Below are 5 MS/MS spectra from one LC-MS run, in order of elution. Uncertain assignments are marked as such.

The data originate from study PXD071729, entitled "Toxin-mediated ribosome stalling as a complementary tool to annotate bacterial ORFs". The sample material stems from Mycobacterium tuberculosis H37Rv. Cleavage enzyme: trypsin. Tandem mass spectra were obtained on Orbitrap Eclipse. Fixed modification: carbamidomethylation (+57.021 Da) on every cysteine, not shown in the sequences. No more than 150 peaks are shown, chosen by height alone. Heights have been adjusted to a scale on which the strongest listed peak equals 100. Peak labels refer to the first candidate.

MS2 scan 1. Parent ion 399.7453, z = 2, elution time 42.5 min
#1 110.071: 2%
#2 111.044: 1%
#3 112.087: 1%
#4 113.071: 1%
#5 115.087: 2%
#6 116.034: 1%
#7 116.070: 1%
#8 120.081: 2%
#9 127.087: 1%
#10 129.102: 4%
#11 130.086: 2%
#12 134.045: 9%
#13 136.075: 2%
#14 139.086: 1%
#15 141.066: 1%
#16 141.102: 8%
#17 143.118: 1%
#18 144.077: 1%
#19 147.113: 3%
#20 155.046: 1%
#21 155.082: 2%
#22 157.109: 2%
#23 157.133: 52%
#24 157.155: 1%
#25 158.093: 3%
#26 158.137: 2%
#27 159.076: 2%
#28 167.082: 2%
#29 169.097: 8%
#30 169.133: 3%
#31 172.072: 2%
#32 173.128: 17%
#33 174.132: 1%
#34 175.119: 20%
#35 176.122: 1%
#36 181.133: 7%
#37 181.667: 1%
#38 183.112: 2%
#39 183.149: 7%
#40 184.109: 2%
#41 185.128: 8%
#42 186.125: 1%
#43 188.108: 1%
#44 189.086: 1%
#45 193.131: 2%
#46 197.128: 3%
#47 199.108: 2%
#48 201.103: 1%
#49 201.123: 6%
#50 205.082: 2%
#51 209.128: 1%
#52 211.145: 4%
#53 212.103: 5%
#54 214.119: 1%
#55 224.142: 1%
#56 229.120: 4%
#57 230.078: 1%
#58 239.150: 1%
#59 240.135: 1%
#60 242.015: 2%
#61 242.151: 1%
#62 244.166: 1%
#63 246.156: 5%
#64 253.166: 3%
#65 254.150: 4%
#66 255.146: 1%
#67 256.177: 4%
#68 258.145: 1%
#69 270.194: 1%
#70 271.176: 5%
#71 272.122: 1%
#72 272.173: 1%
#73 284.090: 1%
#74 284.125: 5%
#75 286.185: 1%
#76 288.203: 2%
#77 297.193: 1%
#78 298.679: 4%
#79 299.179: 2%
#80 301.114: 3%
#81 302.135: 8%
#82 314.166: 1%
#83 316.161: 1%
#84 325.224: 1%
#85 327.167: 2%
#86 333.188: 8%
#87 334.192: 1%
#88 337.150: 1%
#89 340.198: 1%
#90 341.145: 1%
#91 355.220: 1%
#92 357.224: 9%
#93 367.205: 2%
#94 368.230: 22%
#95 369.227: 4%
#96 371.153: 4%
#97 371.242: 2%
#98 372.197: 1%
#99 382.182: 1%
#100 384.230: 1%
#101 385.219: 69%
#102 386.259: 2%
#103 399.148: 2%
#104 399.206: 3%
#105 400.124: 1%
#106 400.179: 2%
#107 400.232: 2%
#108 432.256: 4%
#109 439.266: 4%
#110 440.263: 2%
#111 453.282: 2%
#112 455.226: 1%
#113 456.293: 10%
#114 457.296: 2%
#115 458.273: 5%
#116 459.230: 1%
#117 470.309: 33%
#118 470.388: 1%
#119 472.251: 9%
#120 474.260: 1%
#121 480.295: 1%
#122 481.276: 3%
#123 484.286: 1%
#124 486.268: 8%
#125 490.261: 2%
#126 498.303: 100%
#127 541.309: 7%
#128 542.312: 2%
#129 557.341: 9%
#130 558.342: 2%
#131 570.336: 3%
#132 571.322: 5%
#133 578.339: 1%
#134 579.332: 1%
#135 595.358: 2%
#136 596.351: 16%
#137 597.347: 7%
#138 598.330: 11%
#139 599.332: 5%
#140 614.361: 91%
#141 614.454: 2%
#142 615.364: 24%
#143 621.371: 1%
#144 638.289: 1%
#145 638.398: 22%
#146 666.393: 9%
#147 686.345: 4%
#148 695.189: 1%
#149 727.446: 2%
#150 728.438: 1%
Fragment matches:
- y1, 175.119
- y2, 288.203
- y4, 456.293
- y5, 557.341
- y6, 614.361
- y7, 727.446
- b2, 185.128
- b3, 242.151
- y1-H2O, 157.109
- y1-NH3, 158.093
- y2-H2O, 270.194
- y2-NH3, 271.176
- y3-NH3, 368.230
- y4-NH3, 439.266
- y6-H2O, 596.351
- y6-H2O++, 298.679
- y7-H2O++, 355.220
- b3-H2O, 224.142
- a2, 157.133
- internal GTAP, 327.167
- imm(R-NH3), 112.087
- a2 iso1, 158.137
- y1 iso1, 176.122
- y6-H2O++ iso1, 299.179
- y4 iso1, 457.296
- y5 iso1, 558.342
- y6 iso1, 615.364
Top candidate: ALGTAPIR, probability 99%
Observed mass: 797.476 Da

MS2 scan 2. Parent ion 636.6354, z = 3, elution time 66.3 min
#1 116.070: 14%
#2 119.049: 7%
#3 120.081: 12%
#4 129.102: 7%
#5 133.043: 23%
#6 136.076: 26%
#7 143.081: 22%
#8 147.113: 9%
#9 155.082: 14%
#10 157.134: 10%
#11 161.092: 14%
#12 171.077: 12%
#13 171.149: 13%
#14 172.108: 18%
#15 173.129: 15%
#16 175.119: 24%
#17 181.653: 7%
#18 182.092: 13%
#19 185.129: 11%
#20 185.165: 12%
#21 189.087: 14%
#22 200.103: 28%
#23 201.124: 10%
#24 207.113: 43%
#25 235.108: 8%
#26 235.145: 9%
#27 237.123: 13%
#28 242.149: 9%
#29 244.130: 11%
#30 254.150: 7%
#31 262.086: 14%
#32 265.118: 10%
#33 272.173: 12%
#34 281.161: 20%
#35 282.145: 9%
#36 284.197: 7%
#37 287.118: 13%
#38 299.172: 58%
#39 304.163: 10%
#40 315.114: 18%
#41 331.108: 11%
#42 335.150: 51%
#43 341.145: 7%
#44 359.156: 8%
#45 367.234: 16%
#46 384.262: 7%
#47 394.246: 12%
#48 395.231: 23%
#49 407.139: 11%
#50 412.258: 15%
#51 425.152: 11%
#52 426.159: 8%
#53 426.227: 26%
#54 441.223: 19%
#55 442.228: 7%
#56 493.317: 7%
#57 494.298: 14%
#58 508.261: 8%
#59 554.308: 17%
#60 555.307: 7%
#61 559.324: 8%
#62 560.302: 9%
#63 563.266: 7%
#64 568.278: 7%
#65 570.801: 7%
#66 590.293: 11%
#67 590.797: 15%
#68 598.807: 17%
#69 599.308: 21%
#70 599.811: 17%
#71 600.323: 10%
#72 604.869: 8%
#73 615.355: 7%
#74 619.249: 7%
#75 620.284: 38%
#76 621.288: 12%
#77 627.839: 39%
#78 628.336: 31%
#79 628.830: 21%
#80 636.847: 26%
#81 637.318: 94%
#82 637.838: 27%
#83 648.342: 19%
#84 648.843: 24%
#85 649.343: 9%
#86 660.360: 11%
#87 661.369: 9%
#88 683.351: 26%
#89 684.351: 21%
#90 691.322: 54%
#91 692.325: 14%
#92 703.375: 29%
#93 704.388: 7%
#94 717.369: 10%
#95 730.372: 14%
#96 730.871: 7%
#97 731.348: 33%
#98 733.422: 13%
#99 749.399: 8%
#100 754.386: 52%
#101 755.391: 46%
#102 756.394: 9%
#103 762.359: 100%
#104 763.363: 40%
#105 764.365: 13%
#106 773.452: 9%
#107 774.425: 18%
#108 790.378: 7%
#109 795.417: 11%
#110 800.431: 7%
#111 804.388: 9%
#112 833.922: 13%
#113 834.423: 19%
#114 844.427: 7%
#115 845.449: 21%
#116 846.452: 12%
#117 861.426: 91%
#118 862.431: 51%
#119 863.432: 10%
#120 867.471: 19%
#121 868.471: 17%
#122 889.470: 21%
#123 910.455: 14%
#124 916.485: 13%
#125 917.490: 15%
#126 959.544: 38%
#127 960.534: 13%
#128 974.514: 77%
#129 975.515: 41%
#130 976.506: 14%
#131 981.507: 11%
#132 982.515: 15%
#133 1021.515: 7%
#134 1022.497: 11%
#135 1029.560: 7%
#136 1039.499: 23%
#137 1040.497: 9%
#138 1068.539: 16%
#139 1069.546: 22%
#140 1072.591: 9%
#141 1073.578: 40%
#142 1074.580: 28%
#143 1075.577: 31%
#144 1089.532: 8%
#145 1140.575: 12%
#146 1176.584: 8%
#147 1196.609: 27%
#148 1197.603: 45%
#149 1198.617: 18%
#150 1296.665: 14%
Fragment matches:
- y1, 175.119
- y2, 304.163
- y3, 441.223
- y4, 554.308
- y5, 683.351
- y6, 754.386
- y7, 867.471
- y8, 981.507
- y9, 1068.539
- y11, 1196.609
- y11++, 598.807
- y12++, 648.342
- b2, 189.087
- y11-NH3++, 590.293
- b2-H2O, 171.077
- b3-H2O, 331.108
- a2, 161.092
- imm(C(cam)), 133.043
- imm(Y), 136.076
- y3 iso1, 442.228
- y4 iso1, 555.307
- y11-NH3++ iso1, 590.797
- y11++ iso1, 599.308
- y11++ iso2, 599.811
- y12++ iso1, 648.843
- y12++ iso2, 649.343
- y5 iso1, 684.351
- y6 iso1, 755.391
- y6 iso2, 756.394
- y7 iso1, 868.471
Top candidate: STCTYVGASNLAELHER, probability 99%
Observed mass: 1906.884 Da
Probable co-eluting peptide: QAVIVAAGLDCR, charge 2, m/z 636.84; its peaks: b2 200.103, b3 299.172, y2 335.150, b4 412.258, y4 563.266, y5 620.284, y6 691.322, y7 762.359, y8 861.426, y9 974.514, y10 1073.578

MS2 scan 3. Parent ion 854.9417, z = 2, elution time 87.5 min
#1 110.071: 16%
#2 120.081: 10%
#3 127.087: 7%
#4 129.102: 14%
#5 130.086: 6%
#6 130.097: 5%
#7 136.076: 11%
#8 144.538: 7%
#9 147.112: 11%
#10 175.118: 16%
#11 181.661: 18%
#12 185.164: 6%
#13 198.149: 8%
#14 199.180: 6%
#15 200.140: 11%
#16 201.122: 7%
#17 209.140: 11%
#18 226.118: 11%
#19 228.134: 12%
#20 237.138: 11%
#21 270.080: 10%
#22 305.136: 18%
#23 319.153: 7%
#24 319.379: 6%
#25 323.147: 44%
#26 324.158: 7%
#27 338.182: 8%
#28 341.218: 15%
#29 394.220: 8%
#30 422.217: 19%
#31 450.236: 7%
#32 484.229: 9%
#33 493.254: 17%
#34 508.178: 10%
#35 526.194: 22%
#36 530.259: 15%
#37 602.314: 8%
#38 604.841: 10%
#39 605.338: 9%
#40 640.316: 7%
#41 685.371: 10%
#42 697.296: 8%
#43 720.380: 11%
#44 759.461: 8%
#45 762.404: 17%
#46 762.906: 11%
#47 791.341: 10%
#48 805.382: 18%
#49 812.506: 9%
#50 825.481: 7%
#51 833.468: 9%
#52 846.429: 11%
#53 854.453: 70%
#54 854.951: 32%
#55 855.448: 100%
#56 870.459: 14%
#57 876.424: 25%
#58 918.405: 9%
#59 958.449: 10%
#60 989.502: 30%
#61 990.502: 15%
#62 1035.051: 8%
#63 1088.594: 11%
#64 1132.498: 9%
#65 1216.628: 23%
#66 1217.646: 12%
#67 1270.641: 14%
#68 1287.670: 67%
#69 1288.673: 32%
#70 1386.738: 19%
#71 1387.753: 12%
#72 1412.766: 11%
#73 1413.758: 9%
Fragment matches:
- y1, 175.118
- y4, 530.259
- y6, 805.382
- y7, 876.424
- y8, 989.502
- y10, 1216.628
- y11, 1287.670
- y12, 1386.738
- y13++, 762.404
- b3, 323.147
- b4, 422.217
- b5, 493.254
- b7, 720.380
- b8, 833.468
- y11-NH3, 1270.641
- b3-H2O, 305.136
- a4, 394.220
- precursor-NH3++, 846.429
- internal NL-CO, 200.140
- internal QP, 226.118
- internal NL, 228.134
- internal NLL, 341.218
- imm(H), 110.071
- imm(F), 120.081
- y13++ iso1, 762.906
- y8 iso1, 990.502
- y11 iso1, 1288.673
Top candidate: GQHVANLLAFQPEER, probability 99%
Observed mass: 1707.869 Da

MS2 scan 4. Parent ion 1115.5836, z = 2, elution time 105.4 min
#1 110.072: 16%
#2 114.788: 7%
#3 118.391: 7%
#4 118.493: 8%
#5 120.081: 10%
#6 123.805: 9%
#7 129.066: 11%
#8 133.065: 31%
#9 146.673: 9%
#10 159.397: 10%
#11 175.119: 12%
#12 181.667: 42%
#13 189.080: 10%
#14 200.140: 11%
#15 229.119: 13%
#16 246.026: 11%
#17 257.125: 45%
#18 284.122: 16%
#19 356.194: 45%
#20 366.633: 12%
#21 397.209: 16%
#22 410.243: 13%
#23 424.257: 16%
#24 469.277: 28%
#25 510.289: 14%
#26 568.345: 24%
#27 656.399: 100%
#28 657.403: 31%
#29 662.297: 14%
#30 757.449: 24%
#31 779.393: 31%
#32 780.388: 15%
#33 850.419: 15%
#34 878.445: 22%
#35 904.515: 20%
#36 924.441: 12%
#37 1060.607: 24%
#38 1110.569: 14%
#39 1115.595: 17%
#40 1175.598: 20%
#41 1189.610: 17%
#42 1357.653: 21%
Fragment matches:
- y6, 656.399
- y7, 757.449
- y8, 904.515
- y10, 1060.607
- b2, 129.066
- b3, 257.125
- b4, 356.194
- b5, 469.277
- b6, 568.345
- internal PGE, 284.122
- internal PGEL, 397.209
- imm(F), 120.081
- y6 iso1, 657.403
Top candidate: GAQVLVGSEDVDGVFTPGELLK, probability 90%
Observed mass: 2229.153 Da

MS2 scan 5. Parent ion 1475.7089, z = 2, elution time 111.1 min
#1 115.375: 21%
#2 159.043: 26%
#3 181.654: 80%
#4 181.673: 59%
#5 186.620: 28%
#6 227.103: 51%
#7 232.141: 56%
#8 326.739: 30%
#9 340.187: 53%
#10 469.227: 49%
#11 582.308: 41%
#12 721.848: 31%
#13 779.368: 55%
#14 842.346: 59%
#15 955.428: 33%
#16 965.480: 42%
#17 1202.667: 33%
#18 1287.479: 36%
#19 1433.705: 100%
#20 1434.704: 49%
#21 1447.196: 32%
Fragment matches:
- y2, 232.141
- y7, 779.368
- y9, 965.480
- y14, 1433.705
- b7, 842.346
- b8, 955.428
- internal PEL, 340.187
- internal EPEL, 469.227
- y14 iso1, 1434.704
Top candidate: DEEPELELFTVTNPQGSVSVSTLMDGR, probability 60%
Observed mass: 2949.403 Da